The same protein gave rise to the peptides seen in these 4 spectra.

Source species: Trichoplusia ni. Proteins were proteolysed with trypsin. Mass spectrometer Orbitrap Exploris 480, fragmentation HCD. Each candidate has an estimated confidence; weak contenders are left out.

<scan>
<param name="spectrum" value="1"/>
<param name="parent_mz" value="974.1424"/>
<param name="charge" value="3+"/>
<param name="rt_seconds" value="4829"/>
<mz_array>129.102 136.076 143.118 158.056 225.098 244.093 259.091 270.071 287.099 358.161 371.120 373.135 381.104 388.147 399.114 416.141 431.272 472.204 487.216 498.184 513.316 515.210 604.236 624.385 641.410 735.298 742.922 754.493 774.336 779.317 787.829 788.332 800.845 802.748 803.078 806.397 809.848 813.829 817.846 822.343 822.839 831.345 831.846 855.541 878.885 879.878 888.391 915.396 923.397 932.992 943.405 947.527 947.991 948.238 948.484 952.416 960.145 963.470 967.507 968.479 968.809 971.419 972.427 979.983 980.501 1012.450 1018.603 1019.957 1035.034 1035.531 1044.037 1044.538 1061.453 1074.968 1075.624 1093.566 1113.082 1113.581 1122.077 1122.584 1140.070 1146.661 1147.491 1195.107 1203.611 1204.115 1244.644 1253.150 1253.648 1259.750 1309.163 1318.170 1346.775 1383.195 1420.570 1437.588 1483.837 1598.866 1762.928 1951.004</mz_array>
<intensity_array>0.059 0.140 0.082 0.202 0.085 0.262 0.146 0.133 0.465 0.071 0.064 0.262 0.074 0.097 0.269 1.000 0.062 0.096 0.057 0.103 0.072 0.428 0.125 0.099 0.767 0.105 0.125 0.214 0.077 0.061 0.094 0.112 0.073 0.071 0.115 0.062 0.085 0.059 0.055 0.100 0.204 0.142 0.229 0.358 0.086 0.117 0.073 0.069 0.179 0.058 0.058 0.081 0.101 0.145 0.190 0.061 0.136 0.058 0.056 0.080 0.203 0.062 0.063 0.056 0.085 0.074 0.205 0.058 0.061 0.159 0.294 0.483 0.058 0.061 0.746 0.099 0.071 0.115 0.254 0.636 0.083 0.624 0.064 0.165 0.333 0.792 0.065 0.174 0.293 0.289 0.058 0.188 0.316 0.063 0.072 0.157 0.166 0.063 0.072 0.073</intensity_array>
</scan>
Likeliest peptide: (carb)-NEEVYGVHSTYDHSLAGYTLPLQRK (fairly confident)
What each peak is:
- y3, 431.272
- y5, 641.410
- y6, 754.493
- y7, 855.541
- y8, 1018.603
- y9, 1075.624
- y10, 1146.661
- y11, 1259.750
- y12, 1346.775
- y13, 1483.837
- y14, 1598.866
- y18 2+, 1044.037
- y19 2+, 1093.566
- y20 2+, 1122.077
- y21 2+, 1203.611
- y22 2+, 1253.150
- b1, 158.056
- b2, 287.099
- b3, 416.141
- b4, 515.210
- b6, 735.298
- b8, 971.419
- b12, 1437.588
- b13 2+, 787.829
- b14 2+, 831.345
- b16 2+, 923.397
- y1-H2O, 129.102
- y5-NH3, 624.385
- y18-H2O 2+, 1035.034
- y18-NH3 2+, 1035.531
- y20-H2O 2+, 1113.082
- y21-NH3 2+, 1195.107
- y22-NH3 2+, 1244.644
- y23-NH3 2+, 1309.163
- b2-NH3, 270.071
- b3-NH3, 399.114
- b4-NH3, 498.184
- b12-NH3, 1420.570
- b13-NH3 2+, 779.317
- b14-H2O 2+, 822.343
- b14-NH3 2+, 822.839
- b15-H2O 2+, 878.885
- b17-NH3 2+, 943.405
- b19-H2O 2+, 1074.968
- a3, 388.147
- a4, 487.216
- int(HS), 225.098
- int(EE), 259.091
- int(EEV), 358.161
- Imm-Y, 136.076
- b13 2+ 13C, 788.332
- b14 2+ 13C, 831.846
- b8 13C, 972.427
- y18 2+ 13C, 1044.538
- y20-H2O 2+ 13C, 1113.581
- y20 2+ 13C, 1122.584
- y21 2+ 13C, 1204.115
- y22 2+ 13C, 1253.648

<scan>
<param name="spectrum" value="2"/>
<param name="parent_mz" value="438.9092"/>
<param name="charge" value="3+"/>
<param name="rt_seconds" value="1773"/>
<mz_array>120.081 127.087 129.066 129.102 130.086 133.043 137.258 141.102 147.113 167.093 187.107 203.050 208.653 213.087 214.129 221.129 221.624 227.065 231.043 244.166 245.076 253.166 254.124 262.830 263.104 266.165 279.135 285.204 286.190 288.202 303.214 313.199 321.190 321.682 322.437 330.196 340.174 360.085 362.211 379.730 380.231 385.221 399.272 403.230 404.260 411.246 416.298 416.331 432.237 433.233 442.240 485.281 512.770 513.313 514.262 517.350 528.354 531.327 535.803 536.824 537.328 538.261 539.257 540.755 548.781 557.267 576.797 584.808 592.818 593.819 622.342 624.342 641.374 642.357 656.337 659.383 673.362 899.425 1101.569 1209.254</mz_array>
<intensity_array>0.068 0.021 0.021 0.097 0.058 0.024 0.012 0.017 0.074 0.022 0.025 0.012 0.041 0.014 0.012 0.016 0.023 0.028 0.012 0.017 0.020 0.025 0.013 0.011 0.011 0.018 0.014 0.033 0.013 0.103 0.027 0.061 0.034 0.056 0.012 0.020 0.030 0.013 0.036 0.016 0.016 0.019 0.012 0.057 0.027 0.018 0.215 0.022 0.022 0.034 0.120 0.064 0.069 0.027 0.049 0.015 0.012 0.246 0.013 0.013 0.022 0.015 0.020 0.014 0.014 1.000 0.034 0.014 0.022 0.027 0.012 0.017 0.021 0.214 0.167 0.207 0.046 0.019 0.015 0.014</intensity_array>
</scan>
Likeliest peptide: (cam)-RVEDVQDLRK (fairly confident)
What each peak is:
- y1, 147.113
- y2, 303.214
- y3, 416.298
- y3 2+, 208.653
- y4, 531.327
- y4 2+, 266.165
- y5, 659.383
- y5 2+, 330.196
- y6 2+, 379.730
- b1, 214.129
- b2, 313.199
- b3, 442.240
- b3 2+, 221.624
- b4, 557.267
- b4 2+, 279.135
- b5, 656.337
- b7, 899.425
- b9 2+, 584.808
- y1-H2O, 129.102
- y1-NH3, 130.086
- y2-NH3, 286.190
- y3-NH3, 399.272
- y4-H2O, 513.313
- y5-H2O, 641.374
- y5-NH3, 642.357
- y5-H2O 2+, 321.190
- y5-NH3 2+, 321.682
- b4-H2O, 539.257
- a2, 285.204
- parent-NH3 3+, 433.233
- int(ED-H2O), 227.065
- int(ED), 245.076
- int(DLR), 385.221

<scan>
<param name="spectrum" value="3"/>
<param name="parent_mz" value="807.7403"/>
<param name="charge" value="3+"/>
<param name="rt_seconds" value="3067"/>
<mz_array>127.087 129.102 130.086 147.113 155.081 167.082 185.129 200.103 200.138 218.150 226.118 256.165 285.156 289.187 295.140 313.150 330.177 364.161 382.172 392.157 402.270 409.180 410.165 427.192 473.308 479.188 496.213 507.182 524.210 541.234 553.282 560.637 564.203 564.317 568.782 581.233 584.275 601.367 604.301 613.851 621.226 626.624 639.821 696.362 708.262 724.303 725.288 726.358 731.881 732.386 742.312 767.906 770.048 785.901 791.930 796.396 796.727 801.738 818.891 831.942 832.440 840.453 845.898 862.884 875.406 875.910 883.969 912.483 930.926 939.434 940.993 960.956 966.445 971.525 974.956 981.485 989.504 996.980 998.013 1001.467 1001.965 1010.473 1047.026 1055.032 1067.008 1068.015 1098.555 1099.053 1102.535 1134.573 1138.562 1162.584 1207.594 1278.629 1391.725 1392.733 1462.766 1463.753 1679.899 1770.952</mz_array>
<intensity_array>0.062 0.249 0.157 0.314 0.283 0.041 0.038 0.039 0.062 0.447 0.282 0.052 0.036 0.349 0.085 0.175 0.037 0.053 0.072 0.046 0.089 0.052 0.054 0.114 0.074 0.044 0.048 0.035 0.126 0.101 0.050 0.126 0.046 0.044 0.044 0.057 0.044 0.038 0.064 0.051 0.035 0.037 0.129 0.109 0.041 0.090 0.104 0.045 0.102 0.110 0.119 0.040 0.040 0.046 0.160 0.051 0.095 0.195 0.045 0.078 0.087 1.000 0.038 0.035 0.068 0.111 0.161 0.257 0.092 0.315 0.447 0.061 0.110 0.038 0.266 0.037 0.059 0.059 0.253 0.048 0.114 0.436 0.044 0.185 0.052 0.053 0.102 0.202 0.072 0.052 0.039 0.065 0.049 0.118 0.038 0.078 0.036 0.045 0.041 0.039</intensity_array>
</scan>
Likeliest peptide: PGASNNGGSPPC(cam)VVRGGAGGAGAALAAK (confident)
What each peak is:
- y1, 147.113
- y2, 218.150
- y3, 289.187
- y4, 402.270
- y5, 473.308
- y7, 601.367
- y13, 971.525
- y14 2+, 564.317
- y15 2+, 613.851
- y18 2+, 791.930
- y19, 1679.899
- y19 2+, 840.453
- y20 2+, 883.969
- y21 2+, 912.483
- y22 2+, 940.993
- y23 2+, 998.013
- y24 2+, 1055.032
- y25 2+, 1098.555
- y27 2+, 1162.584
- b2, 155.081
- b3, 226.118
- b4, 313.150
- b5, 427.192
- b6, 541.234
- b9, 742.312
- b20 2+, 875.406
- b22 2+, 939.434
- b23 2+, 974.956
- b24 2+, 1010.473
- b25 2+, 1067.008
- b26 2+, 1102.535
- y1-H2O, 129.102
- y1-NH3, 130.086
- y2-H2O, 200.138
- y19-NH3 2+, 831.942
- y23-NH3 2+, 989.504
- b4-H2O, 295.140
- b5-H2O, 409.180
- b5-NH3, 410.165
- b6-NH3, 524.210
- b7-NH3, 581.233
- b9-H2O, 724.303
- b9-NH3, 725.288
- b22-NH3 2+, 930.926
- b23-NH3 2+, 966.445
- b24-H2O 2+, 1001.467
- b24-NH3 2+, 1001.965
- a2, 127.087
- a4, 285.156
- parent-H2O 3+, 801.738
- int(AL), 185.129
- int(AGA), 200.103
- int(AAL), 256.165
- int(PPC(cam)VV), 553.282
- y19-NH3 2+ 13C, 832.440
- b20 2+ 13C, 875.910
- y25 2+ 13C, 1099.053

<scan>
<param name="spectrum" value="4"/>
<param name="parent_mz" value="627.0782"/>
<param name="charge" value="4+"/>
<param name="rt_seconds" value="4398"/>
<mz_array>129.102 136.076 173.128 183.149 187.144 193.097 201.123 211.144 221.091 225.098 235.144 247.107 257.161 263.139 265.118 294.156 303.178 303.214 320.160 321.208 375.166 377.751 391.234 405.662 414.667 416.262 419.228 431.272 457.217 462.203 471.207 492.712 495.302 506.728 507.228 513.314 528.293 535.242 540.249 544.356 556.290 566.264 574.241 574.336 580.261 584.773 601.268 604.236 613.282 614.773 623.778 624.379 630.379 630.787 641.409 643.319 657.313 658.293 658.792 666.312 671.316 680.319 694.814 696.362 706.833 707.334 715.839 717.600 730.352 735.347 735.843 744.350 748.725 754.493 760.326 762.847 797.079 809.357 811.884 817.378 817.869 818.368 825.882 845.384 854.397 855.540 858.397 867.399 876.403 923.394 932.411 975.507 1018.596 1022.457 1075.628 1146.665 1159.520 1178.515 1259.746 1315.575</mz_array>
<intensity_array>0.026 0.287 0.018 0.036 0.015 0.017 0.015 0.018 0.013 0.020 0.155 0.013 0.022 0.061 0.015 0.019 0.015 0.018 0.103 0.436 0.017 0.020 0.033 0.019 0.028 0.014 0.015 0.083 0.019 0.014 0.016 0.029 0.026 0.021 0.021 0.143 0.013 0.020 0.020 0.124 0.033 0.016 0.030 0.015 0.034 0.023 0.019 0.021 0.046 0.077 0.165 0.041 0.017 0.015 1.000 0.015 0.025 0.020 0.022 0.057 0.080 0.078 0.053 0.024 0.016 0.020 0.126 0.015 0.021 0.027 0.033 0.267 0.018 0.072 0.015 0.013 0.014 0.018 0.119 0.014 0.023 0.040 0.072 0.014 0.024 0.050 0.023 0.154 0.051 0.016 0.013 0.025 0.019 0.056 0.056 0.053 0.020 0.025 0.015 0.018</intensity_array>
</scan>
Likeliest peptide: VYGVHSTYDHSLAGYTLPLQRK (confident)
What each peak is:
- y2, 303.214
- y3, 431.272
- y4, 544.356
- y5, 641.409
- y5 2+, 321.208
- y6, 754.493
- y6 2+, 377.751
- y7, 855.540
- y8, 1018.596
- y9, 1075.628
- y10, 1146.665
- y11, 1259.746
- y11 2+, 630.379
- y17 2+, 975.507
- y18 3+, 696.362
- b2, 263.139
- b3, 320.160
- b4, 419.228
- b5, 556.290
- b6, 643.319
- b9, 1022.457
- b10, 1159.520
- b10 2+, 580.261
- b11 2+, 623.778
- b12 2+, 680.319
- b13 2+, 715.839
- b14 2+, 744.350
- b15 2+, 825.882
- b16 2+, 876.403
- y1-H2O, 129.102
- y5-NH3, 624.379
- b11-H2O 2+, 614.773
- b12-H2O 2+, 671.316
- b13-H2O 2+, 706.833
- b14-H2O 2+, 735.347
- b16-H2O 2+, 867.399
- a2, 235.144
- a4, 391.234
- a5, 528.293
- int(SL-CO), 173.128
- int(LP-CO), 183.149
- int(YG-CO), 193.097
- int(SL), 201.123
- int(LP), 211.144
- int(YG), 221.091
- int(HS), 225.098
- int(TY-H2O), 247.107
- int(TY), 265.118
- int(GVH), 294.156
- int(YGVH), 457.217
- int(PLQR), 495.302
- Imm-Y, 136.076
- b13-H2O 2+ 13C, 707.334
- b14-H2O 2+ 13C, 735.843

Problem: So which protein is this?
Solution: Ataxin-2-like protein (LOC113495904, A0A7E5VQT9).

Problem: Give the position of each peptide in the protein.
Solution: NEEVYGVHSTYDHSLAGYTLPLQRK (186-210), VYGVHSTYDHSLAGYTLPLQRK (189-210), PGASNNGGSPPCVVRGGAGGAGAALAAK (283-310), RVEDVQDLRK (424-433).

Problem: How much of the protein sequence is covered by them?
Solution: The protein has 905 residues and they cover 63 of them (7%).